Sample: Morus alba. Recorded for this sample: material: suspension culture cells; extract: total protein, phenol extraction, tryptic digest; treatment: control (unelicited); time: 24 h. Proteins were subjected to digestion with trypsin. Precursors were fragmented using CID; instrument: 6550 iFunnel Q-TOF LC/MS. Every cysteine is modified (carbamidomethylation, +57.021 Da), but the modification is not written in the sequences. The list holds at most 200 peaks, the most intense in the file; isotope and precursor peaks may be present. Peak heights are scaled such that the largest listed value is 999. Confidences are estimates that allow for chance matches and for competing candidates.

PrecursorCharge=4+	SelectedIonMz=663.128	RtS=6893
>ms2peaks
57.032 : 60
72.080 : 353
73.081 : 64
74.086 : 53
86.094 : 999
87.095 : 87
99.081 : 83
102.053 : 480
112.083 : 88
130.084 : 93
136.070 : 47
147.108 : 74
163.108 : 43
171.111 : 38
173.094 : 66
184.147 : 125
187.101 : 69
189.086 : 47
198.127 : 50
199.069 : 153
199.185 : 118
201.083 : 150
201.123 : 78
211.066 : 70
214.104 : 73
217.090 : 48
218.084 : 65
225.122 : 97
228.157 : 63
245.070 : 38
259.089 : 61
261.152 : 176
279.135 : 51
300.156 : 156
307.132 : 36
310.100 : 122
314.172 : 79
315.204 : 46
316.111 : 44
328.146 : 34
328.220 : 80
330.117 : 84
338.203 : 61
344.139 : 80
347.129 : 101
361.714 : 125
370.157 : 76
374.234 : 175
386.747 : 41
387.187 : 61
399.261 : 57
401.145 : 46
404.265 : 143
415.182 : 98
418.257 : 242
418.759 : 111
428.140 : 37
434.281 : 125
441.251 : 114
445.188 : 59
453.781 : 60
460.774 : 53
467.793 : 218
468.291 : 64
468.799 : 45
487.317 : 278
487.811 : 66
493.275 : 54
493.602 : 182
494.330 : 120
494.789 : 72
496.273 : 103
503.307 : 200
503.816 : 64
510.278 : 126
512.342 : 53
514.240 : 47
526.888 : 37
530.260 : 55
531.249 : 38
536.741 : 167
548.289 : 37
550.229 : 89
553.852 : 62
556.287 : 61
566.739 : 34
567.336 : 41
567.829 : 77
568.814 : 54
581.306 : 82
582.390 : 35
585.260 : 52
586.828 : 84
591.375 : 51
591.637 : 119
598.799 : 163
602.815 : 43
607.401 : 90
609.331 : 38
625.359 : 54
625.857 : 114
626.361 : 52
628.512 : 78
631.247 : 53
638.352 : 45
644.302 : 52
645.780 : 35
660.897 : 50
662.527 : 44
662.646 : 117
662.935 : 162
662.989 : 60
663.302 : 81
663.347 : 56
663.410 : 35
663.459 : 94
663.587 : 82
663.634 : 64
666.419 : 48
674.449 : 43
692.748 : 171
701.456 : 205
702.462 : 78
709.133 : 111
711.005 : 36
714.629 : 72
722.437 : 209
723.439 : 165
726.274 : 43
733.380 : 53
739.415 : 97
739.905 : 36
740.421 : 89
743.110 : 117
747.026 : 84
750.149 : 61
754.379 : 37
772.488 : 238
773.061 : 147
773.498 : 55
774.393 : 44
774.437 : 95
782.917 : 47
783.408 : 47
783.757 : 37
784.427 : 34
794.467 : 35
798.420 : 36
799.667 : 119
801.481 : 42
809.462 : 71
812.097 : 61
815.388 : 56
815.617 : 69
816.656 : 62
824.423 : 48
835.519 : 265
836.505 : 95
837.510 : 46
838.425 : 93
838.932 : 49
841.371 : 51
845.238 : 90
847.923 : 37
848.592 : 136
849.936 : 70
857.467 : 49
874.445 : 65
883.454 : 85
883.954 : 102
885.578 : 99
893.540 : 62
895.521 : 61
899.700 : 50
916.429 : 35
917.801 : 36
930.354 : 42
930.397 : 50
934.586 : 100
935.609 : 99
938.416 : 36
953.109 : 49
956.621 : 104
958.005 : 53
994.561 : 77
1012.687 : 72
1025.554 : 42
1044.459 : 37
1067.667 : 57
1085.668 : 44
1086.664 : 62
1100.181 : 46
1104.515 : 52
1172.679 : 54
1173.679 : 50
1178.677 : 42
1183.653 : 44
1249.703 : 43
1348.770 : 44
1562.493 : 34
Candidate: NQRPLLIVAEDVESEALATLIINK, 0.99
Mods: none; Share of listed intensity explained: 36%; Backbone bonds with an ion: 17 of 23; Protein match: Chaperonin CPN60-2 (L484_015157, W9SB24); Position in protein: 274-297; Measured neutral mass: 2648.483 Da; Order taken from the database: N1-L6, N23-K24
Annotated peaks: 72.08 [immonium V], 86.09 [immonium L/I], 130.08 [y1-NH3], 261.15 [y2], 300.16 [int VAE], 314.17 [int EAL], 316.11 [int AED], 328.22 [int TLI], 361.71 [b6++], 374.23 [y3], 386.75 [y7++], 399.26 [int LATL], 415.18 [int VAED], 418.26 [b7++], 418.76 [b7++ isotope], 434.28 [y8-H2O++], 445.19 [int VESE], 467.79 [b8++], 468.29 [b8++ isotope], 487.32 [y4], 494.79 [b9-NH3++], 503.31 [b9++], 567.83 [b10++], 701.46 [y6], 702.46 [y6 isotope], 722.44 [b6], 723.44 [b6 isotope], 739.42 [b13++], 772.49 [y7], 774.39 [b14-NH3++], 782.92 [b14++], 835.52 [b7], 838.43 [b15-H2O++], 838.93 [b15-H2O++ isotope], 849.94 [y16-NH3++], 874.45 [b16-NH3++], 885.58 [y8], 934.59 [b8], 956.62 [y9], 1025.55 [b19++], 1085.67 [y10], 1172.68 [y11], 1173.68 [y11 isotope], 1249.70 [b11], 1348.77 [b12]